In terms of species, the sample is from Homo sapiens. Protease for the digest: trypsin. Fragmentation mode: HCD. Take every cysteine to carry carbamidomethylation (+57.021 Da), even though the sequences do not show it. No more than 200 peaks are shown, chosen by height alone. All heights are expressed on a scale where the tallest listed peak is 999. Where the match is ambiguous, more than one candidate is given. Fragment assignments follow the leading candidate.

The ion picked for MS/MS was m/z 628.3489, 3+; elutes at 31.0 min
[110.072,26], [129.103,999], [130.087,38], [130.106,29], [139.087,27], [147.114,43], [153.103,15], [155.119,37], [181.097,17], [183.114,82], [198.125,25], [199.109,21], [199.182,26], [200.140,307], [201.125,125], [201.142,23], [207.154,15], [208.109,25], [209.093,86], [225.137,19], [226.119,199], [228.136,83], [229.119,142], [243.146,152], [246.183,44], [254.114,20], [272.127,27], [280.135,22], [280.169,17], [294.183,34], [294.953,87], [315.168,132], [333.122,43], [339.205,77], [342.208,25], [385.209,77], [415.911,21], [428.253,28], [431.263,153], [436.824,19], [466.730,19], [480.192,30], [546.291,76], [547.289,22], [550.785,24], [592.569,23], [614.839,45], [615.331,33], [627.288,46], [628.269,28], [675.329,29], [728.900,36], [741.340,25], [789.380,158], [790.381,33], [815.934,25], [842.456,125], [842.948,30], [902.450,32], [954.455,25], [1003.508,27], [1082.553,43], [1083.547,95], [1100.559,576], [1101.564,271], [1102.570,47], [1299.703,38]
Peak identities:
y1 +K	147.114
y2 +V	246.183
y4 +AN	431.263
y5 +D	546.291
y6 +E	675.329
y7 +N	789.380
y8 +I	902.450
y9 +T	1003.508
y10 +P	1100.559
y10²⁺	550.785
y11²⁺ +K	614.839
y15²⁺	842.456
b2 +AK	200.140
b3 +N(+0.98)	315.168
b4 +I	428.253
y1-H2O	129.103
y1-NH3	130.087
y10-H2O	1082.553
y10-NH3	1083.547
b2-NH3	183.114
internal-PT-H2O	181.097
internal-PT	199.109
internal-N(+0.98)I-CO	201.125
internal-IN	228.136
internal-N(+0.98)I	229.119
internal-NK	243.146
y1-H2O isotope	130.106
b2 isotope	201.142
y5 isotope	547.289
y7 isotope	790.381
y10 isotope	1101.564
y10 2nd isotope	1102.570
Suggested sequence: AKN(+0.98)IINKPTINEDANVK
Certainty: confident, 98%
Calculated monoisotopic mass: 1882.0160 Da | Precursor mass error: +4.7 ppm | Bond coverage: 13 of 16 | Measured neutral mass: 1882.025 Da | Residues whose order the peaks leave open: A1-K2, I5-N6, A14-N15